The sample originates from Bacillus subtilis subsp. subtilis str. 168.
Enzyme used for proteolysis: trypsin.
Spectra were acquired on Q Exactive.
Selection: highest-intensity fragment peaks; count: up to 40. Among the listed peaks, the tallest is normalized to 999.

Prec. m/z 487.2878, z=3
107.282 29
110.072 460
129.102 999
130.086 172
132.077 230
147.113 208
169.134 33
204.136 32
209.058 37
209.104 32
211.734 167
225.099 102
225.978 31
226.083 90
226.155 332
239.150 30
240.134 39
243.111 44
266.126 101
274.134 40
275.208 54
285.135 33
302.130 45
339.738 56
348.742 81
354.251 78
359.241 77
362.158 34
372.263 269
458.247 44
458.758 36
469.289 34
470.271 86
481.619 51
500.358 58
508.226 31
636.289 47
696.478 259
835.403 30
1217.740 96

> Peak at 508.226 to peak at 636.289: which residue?
They sit 128.063 apart, and that matches glutamine (Q) (residue mass 128.059).

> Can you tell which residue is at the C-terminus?
Lysine, i.e. K.

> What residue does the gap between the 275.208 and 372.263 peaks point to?
The distance between the peaks is 97.055, which fits the residue mass of proline (P), 97.053.

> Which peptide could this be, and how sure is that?
1. NQHQQKPVKPKK - 0.99

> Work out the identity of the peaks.
imm(H) = 110.072; y1-H2O = 129.102; y1-NH3 = 130.086; y1 = 147.113; b2-H2O = 225.099; b2-NH3 = 226.083; int(KP) = 226.155; b2 = 243.111; int(QH) = 266.126; y2 = 275.208; y6(2+) = 348.742; y3-H2O = 354.251; b3-H2O = 362.158; y3 = 372.263; precursor-NH3(3+) = 481.619; y4 = 500.358; b4 = 508.226; b5 = 636.289; y6 = 696.478; y10 = 1217.740

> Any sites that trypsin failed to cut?
1: after K11.

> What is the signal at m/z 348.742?
That peak, m/z 348.742, is y6(2+): the last 6 residues (PVKPKK), charge 2+.

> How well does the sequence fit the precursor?
That is an error of -0.2 ppm, since the calculated m/z is 487.2879.

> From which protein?
Translation initiation factor IF-2 (infB, P17889), residues 120 to 131.